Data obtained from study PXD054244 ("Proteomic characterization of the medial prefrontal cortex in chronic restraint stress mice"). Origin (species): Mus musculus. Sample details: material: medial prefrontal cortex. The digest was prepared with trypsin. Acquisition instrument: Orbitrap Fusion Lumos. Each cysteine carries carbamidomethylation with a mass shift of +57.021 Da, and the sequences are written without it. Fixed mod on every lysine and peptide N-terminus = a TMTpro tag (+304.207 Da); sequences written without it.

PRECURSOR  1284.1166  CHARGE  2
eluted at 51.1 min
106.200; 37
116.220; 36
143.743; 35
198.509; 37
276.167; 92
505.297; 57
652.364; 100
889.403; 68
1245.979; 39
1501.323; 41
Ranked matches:
  AEFIPQLESEDDTSYFDTR - toss-up
Observed mass: 2566.219 Da
Fragment ions: b3 = 652.364; y2 = 276.167; y7 = 889.403; b2 = 505.297